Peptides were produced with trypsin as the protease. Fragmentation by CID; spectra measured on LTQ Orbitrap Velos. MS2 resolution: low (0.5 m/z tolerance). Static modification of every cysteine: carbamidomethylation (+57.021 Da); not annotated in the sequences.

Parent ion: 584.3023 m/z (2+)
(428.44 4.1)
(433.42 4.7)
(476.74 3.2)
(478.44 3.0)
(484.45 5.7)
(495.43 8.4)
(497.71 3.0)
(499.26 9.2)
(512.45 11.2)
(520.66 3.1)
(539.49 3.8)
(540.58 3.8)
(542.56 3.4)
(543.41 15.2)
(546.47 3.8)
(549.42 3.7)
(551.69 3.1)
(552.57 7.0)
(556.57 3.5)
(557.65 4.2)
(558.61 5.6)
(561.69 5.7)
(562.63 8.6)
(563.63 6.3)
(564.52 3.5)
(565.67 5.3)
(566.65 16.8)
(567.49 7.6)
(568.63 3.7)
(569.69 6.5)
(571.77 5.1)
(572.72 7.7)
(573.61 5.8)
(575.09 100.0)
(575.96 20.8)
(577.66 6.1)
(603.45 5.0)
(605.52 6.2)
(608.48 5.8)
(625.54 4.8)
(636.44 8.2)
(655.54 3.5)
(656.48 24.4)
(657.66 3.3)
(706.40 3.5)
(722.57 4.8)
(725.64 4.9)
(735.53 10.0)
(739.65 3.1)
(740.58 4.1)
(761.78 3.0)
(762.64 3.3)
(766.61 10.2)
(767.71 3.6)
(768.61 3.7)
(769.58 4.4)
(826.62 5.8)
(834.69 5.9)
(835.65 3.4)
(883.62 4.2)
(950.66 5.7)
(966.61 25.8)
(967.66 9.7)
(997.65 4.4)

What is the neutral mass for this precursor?
Subtract 1.00728 from the m/z and multiply the result by 2: 1166.590 Da.

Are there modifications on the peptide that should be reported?
Yes. On the peptide: a heavy SILAC label on R10.

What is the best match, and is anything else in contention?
{"GLNNLLDENR[Label:13C(6)15N(4)]": "99%"}

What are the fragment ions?
y3: 428.44
y4: 543.41
y5: 656.48
y6: 769.58
y7: 883.62
y8: 997.65
y8++: 499.26
b5: 512.45
b6: 625.54
b7: 740.58
b5-NH3: 495.43
b6-NH3: 608.48
b7-H2O: 722.57
b9-NH3: 966.61
parent-H2O++: 575.09
y5 isotope: 657.66
b9-NH3 isotope: 967.66

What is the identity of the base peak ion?
m/z 575.09: parent-H2O++, the whole peptide after loss of water.

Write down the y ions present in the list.
y3, y4, y5, y6, y7 and y8.

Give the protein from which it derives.
Cullin-4B (CUL4B, Q13620), residues 460 to 469.

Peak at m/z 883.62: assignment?
The ion observed at m/z 883.62 is y7. It represents the last 7 residues (NLLDENR), charge 1+.